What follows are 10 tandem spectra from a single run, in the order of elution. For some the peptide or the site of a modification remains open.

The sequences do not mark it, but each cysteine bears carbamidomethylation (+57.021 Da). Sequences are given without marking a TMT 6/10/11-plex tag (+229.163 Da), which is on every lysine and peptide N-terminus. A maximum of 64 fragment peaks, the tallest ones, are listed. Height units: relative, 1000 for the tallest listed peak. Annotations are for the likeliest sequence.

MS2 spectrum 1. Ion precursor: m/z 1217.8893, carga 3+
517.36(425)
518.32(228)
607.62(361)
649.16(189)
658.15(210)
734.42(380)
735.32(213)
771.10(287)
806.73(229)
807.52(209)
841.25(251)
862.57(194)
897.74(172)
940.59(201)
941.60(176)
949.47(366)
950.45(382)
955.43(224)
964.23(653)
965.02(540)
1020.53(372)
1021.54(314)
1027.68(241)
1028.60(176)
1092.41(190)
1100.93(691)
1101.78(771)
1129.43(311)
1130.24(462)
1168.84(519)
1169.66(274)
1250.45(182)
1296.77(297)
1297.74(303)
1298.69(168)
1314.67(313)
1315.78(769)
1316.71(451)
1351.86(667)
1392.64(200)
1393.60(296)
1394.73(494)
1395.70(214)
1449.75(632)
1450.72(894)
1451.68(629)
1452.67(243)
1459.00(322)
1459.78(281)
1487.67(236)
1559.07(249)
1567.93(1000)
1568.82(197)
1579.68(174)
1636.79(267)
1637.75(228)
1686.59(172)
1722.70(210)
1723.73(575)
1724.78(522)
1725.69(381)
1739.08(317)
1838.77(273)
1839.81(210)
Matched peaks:
mz,ion
517.36,y5
734.42,y7 +GC
949.47,y9 +SQ
1020.53,y10 +A
1392.64,y14
1449.75,y15 +G
1722.70,y18 +SGE
940.59,b7
1027.68,b8 +S
607.62,b10++ +AD
1314.67,b11 +T
658.15,b11++
771.10,b13++ +PE
806.73,b14++ +A
964.23,b17++ +SLD
1100.93,b20++ +SGE
1129.43,b21++ +G
1296.77,b11-H2O
1297.74,b11-NH3
735.32,y7 isotope
1028.60,b8 isotope
1298.69,b11-NH3 isotope
Assignment: LQGTSSHSADTPEASLDSGEGPSGMASQGCPSASR picked at isotope +3, leaning; else LQ(deam)GTSSHSADTPEASLDSGEGPSGMASQGCPSASR picked at isotope +2, doubtful
Observed mass: 3650.646 Da (M+3 peak)

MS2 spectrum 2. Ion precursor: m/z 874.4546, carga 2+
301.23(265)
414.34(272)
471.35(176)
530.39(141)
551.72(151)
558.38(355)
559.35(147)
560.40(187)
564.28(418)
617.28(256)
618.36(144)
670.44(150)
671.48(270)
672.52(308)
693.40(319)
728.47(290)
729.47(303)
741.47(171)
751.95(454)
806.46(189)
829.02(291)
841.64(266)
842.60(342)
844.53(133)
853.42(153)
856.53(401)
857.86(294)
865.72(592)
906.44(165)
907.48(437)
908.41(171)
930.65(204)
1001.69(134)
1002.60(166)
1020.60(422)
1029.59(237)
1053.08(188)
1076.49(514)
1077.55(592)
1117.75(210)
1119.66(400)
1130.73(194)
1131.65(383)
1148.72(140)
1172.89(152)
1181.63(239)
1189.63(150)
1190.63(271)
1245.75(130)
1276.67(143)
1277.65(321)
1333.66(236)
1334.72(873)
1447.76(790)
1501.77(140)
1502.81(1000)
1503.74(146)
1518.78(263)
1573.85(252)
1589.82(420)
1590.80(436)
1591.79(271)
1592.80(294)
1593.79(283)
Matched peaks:
mz,ion
618.36,y5
907.48,y7 +CE
1020.60,y8 +L
1077.55,y9 +G
1190.63,y10 +L
1277.65,y11 +S
1334.72,y12 +G
1447.76,y13 +L
301.23,b1 +A
414.34,b2 +L
471.35,b3 +G
558.38,b4 +S
671.48,b5 +L
728.47,b6 +G
841.64,b7 +L
1001.69,b8 +C
1130.73,b9 +E
1245.75,b10 +N(deam)
1502.81,b12 +QE
1573.85,b13 +A
530.39,a4
865.72,prec-H2O++
559.35,b4 isotope
908.41,y7 isotope
1503.74,b12 isotope
Assignment: ALGSLGLCEN(deam)QEAR, leaning; else ALGSLGLCENQ(deam)EAR, doubtful
Observed mass: 1746.895 Da

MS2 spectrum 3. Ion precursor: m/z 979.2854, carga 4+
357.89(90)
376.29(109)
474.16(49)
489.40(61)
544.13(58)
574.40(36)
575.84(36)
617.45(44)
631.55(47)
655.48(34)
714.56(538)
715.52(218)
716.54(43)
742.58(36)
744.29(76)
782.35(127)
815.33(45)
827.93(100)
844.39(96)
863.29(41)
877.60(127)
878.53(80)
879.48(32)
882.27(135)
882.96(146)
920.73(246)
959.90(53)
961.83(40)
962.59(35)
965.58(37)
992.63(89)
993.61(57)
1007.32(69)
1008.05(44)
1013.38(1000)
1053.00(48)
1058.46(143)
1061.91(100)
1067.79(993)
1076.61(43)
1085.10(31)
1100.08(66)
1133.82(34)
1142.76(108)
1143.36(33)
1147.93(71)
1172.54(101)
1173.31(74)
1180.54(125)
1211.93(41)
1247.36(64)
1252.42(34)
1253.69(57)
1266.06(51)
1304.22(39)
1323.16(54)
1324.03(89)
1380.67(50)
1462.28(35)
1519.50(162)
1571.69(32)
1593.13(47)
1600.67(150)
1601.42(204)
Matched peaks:
mz,ion
376.29,y1 +K
489.40,y2 +I
617.45,y3 +Q
714.56,y4 +P
357.89,y4++
877.60,y5 +Y
992.63,y6 +D
474.16,b2 +ED
827.93,b9++
1172.54,b15++
882.27,b18+++ +GED
1600.67,b22++
965.58,y14-H2O++
715.52,y4 isotope
878.53,y5 isotope
993.61,y6 isotope
Assignment: EDKPSAPIKPTNTYIGEDNYDYPQIK picked at isotope +1, tentative; else EDKPSAPIKPTN(deam)TYIGEDNYDYPQIK, doubtful; else EDKPSAPIKPTNTYIGEDN(deam)YDYPQIK, doubtful
Observed mass: 3913.112 Da (M+1 peak)

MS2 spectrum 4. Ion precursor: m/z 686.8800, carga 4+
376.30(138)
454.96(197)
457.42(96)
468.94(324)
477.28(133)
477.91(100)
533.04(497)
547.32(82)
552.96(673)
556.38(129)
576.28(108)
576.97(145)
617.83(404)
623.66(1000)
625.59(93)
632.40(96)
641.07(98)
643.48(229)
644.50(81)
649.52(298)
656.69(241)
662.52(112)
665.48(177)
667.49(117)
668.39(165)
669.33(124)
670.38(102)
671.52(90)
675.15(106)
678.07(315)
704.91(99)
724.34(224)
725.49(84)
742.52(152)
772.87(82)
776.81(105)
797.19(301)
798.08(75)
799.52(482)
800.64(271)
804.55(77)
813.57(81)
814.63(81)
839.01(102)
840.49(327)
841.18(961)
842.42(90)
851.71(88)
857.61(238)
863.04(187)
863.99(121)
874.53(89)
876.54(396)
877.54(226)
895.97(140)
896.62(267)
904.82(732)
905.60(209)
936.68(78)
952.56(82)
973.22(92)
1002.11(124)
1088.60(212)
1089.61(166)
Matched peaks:
mz,ion
632.40,y5
876.54,y7 +MI
1088.60,y9 +PD
797.19,y11++ +FK
840.49,y12++ +S
904.82,y13++ +Q
973.22,y14++ +H
457.42,b2 +NL
556.38,b3 +V
643.48,b4 +S
742.52,b5 +V
799.52,b6 +G
936.68,b7 +H
468.94,b7++
533.04,b8++ +Q
552.96,b11+++ +SFK
623.66,b13+++ +PD
644.50,b4 isotope
800.64,b6 isotope
877.54,y7 isotope
1089.61,y9 isotope
Assignment: NLVSVGHQSFKPDMISQLER picked at isotope +1, confident
Backbone bonds with an ion: 11 of 19
Observed mass: 2743.491 Da (M+1 peak)

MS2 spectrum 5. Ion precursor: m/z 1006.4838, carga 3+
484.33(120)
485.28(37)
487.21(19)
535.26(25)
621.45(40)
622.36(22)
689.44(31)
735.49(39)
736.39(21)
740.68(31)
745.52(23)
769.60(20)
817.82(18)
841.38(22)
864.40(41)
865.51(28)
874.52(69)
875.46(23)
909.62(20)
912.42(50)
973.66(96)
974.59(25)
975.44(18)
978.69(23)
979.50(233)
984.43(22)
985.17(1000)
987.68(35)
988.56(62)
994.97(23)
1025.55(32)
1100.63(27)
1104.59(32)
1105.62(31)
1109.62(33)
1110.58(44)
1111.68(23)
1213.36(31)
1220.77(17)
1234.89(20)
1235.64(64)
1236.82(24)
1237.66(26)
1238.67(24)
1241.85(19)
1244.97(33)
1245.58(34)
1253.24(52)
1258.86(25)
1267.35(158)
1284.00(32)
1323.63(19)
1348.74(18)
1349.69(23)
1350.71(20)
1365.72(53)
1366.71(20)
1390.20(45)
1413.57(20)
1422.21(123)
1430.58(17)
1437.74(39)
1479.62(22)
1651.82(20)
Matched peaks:
mz,ion
484.33,y4
621.45,y5 +H
735.49,y6 +N
1109.62,y9 +NME
1237.66,y10 +Q
1365.72,y11 +Q
769.60,y13++ +TA
535.26,b3 +SAM(ox)
745.52,b5 +PI
874.52,b6 +E
973.66,b7 +V
1104.59,b8 +M
1235.64,b9 +M
1479.62,b11 +N(deam)E
1651.82,b13 +TA
1267.35,b20++
485.28,y4 isotope
622.36,y5 isotope
736.39,y6 isotope
875.46,b6 isotope
974.59,b7 isotope
1236.82,b9 isotope
1238.67,y10 isotope
1366.71,y11 isotope
Assignment: SAM(ox)PIEVMMN(deam)ETAQQNMENHPVIR picked at isotope +1, tentative; else SAM(ox)PIEVMMNETAQQNMEN(deam)HPVIR picked at isotope +1, doubtful; else SAM(ox)PIEVMMNETAQQN(deam)MENHPVIR picked at isotope +1, doubtful; else SAM(ox)PIEVMMNETAQ(deam)QNMENHPVIR picked at isotope +1, doubtful
Observed mass: 3016.430 Da (M+1 peak)

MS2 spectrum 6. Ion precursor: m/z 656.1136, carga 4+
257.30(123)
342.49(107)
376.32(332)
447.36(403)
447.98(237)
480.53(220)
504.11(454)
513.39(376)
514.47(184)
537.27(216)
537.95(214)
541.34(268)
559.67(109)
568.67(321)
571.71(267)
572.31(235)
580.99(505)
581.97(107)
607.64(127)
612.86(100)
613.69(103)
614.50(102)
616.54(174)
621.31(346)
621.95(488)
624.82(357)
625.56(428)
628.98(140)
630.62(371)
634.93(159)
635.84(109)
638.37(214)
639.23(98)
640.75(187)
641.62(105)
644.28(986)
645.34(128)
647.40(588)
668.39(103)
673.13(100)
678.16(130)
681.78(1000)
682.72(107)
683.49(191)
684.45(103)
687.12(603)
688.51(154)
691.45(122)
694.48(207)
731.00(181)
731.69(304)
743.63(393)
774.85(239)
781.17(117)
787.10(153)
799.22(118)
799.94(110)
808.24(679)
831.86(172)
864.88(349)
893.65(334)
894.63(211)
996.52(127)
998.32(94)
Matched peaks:
mz,ion
376.32,y1 +K
513.39,y2 +H
257.30,y2++
683.49,y4 +GL
893.65,y6 +PI
447.36,y6++
504.11,y7++ +L
568.67,y8++ +E
681.78,y10++ +LL
731.00,y11++ +V
774.85,y12++ +S
831.86,y13++ +N
541.34,b3 +SSH
480.53,b7++
537.27,b8++ +N
580.99,b9++ +S
630.62,b10++ +V
687.12,b11++ +L
743.63,b12++ +L
808.24,b13++ +E
864.88,b14++ +L
998.32,b17++ +PIG
342.49,y4++ or b4-H2O++
684.45,y4 isotope
894.63,y6 isotope
Assignment: SSHCGSNNSVLLELPIGLHK picked at isotope +1, fairly confident
Backbone bonds with an ion: 13 of 19
Observed mass: 2620.425 Da (M+1 peak)

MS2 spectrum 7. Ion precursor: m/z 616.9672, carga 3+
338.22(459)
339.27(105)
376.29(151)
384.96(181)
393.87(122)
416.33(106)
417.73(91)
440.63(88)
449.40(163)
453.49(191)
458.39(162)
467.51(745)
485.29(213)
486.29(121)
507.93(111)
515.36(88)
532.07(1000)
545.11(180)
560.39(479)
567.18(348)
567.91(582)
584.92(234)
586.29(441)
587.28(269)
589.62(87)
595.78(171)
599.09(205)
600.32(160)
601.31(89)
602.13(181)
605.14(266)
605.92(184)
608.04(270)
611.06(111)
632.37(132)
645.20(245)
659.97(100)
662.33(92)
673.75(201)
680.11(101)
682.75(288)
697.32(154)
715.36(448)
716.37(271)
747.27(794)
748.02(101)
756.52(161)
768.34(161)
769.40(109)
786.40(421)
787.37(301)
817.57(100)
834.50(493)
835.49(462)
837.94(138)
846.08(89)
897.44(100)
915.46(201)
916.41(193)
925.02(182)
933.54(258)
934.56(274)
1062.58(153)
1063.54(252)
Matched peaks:
mz,ion
338.22,y2 +YR
485.29,y3 +M(ox)
586.29,y4 +T
715.36,y5 +E
786.40,y6 +A
393.87,y6++
915.46,y7 +E
507.93,y8++ +V
515.36,b2 +VW
834.50,b5 +FGD
933.54,b6 +V
467.51,b6++
1062.58,b7 +E
532.07,b7++
567.18,b8++ +A
697.32,y5-H2O
458.39,y7++ or b6-H2O++
716.37,y5 isotope
Assignment: VWFGDVEAETM(ox)YR picked at isotope +1, confident
Backbone bonds with an ion: 8 of 12
Observed mass: 1847.880 Da (M+1 peak)

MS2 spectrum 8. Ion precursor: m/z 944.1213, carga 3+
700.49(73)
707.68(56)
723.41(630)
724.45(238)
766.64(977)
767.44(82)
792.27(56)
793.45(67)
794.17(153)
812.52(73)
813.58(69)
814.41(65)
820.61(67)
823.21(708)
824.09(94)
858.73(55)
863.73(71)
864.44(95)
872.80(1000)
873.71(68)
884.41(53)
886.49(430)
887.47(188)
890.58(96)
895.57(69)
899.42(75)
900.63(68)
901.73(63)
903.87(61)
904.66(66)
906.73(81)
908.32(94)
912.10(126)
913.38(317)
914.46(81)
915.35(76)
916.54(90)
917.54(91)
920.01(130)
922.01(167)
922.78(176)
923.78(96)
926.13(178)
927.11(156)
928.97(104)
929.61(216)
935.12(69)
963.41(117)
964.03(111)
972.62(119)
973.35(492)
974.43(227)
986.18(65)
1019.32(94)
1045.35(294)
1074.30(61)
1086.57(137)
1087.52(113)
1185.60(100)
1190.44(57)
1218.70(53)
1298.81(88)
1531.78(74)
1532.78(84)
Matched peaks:
mz,ion
723.41,y5
886.49,y6 +Y
973.35,y7 +S
1086.57,y8 +L
1185.60,y9 +V
1298.81,y10 +I
1531.78,b12
766.64,b12++
823.21,b13++ +I
872.80,b14++ +V
928.97,b15++ +L
972.62,b16++ +S
812.52,b6-H2O
920.01,b15-H2O++
1045.35,b17-H2O++
724.45,y5 isotope
887.47,y6 isotope
974.43,y7 isotope
1087.52,y8 isotope
1532.78,b12 isotope
Assignment: ADLGEDEEETNVIVLSYPQYCR picked at isotope +1, fairly confident
Backbone bonds with an ion: 6 of 21
Observed mass: 2829.342 Da (M+1 peak)

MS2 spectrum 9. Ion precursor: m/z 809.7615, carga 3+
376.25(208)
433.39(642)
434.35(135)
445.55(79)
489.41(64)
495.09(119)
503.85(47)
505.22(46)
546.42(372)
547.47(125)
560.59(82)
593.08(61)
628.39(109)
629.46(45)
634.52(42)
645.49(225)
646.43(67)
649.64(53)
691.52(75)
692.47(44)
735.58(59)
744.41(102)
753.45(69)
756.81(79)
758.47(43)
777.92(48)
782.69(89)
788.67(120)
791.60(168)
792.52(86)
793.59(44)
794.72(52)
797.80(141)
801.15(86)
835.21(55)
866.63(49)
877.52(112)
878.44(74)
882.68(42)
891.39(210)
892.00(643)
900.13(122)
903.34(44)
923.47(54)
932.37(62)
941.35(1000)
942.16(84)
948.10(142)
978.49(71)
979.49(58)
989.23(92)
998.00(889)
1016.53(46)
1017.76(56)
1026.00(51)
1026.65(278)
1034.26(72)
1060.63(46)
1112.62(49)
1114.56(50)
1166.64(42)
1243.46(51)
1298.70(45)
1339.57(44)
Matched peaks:
mz,ion
376.25,y1 +K
433.39,y2 +G
546.42,y3 +L
645.49,y4 +V
691.52,b4
877.52,b5 +W
978.49,b6 +T
891.39,b14++
941.35,b15++ +V
1026.00,b17++ +LG
628.39,y4-NH3
434.35,y2 isotope
547.47,y3 isotope
629.46,y4-NH3 isotope
646.43,y4 isotope
692.47,b4 isotope
878.44,b5 isotope
Assignment: AENFWTGDTSSDQLVLGK picked at isotope +1, tentative; else AEN(deam)FWTGDTSSDQLVLGK, doubtful
Observed mass: 2426.263 Da (M+1 peak)

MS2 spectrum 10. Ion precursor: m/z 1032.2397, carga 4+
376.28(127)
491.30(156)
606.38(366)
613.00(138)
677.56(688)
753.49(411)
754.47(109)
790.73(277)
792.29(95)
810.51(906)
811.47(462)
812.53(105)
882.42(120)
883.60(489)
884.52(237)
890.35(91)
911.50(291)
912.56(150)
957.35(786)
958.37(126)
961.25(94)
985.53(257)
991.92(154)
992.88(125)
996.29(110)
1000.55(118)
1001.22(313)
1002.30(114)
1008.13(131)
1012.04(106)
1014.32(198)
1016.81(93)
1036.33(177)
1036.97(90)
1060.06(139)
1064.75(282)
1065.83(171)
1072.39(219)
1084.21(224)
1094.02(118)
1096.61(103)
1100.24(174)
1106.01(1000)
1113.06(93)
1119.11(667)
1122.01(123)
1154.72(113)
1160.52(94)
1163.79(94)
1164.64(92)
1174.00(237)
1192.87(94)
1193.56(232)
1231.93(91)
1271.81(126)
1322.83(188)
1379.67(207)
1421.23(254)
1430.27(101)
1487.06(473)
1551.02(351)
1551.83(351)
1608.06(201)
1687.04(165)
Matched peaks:
mz,ion
376.28,y1 +K
491.30,y2 +D
606.38,y3 +D
753.49,y4 +F
810.51,y5 +G
911.50,y6 +T
1096.61,b7
957.35,b13++
1001.22,b14++ +S
1271.81,b20++
1379.67,b22++ +SE
1430.27,b23++ +T
1487.06,b24++ +I
1551.02,b25++ +E
1608.06,b26++ +L
1687.04,b28++ +TG
1421.23,b23-H2O++
754.47,y4 isotope
811.47,y5 isotope
912.56,y6 isotope
Assignment: RN(deam)DSYTEEEPEWFSAGPTSQSETIELTGFDDK picked at isotope +1, leaning; else RNDSYTEEEPEWFSAGPTSQSETIELTGFDDK picked at isotope +2, doubtful
Observed mass: 4124.930 Da (M+1 peak)

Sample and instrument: Organism of origin: Homo sapiens. Conditions of this sample: run type: fraction series; strain: Jurkat; material: cells; health: T-cell acute lymphoblastic leukemia cell line; time: 4 hours; tmt channels: vehicle (DMSO) x3, ALV1 1 µM, ALV2 1 µM; fraction: 10. Proteolysis was carried out with trypsin. Run on Orbitrap Fusion Lumos, fragmented with CID. Low-resolution MS/MS; allow 0.5 m/z on fragment masses.